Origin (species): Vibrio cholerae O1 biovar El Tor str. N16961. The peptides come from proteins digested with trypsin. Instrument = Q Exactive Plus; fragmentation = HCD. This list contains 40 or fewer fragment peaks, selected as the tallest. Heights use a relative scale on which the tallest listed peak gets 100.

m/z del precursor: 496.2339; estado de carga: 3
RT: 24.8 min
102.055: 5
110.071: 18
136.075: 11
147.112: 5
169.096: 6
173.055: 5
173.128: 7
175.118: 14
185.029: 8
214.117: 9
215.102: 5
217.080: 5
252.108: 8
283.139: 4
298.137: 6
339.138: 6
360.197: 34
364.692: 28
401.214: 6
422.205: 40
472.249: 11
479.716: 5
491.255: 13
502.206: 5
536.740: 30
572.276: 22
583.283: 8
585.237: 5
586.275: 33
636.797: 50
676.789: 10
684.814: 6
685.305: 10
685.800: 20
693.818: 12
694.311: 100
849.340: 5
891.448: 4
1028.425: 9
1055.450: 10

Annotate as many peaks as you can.
* 175.118 = y1 +R
* 360.197 = y3 +NA
* 572.276 = y5 +PD
* 364.692 = y6²⁺ +R
* 422.205 = y7²⁺ +D
* 479.716 = y8²⁺ +D
* 536.740 = y9²⁺ +N
* 586.275 = y10²⁺ +V
* 636.797 = y11²⁺ +T
* 694.311 = y12²⁺ +N(deam)
* 215.102 = b2 +VN(deam)
* 1055.450 = y9-NH3
* 685.305 = y12-H2O²⁺
* 685.800 = y12-NH3²⁺
* 298.137 = b3-H2O
* 214.117 = internal VN
* 217.080 = internal N(deam)T

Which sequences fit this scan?
VN(deam)TVNDDRPDNAR (0.98)

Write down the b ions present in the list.
b2.

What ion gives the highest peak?
m/z 694.311 represents y12²⁺, namely the last 12 residues (NTVNDDRPDNAR), charge 2+.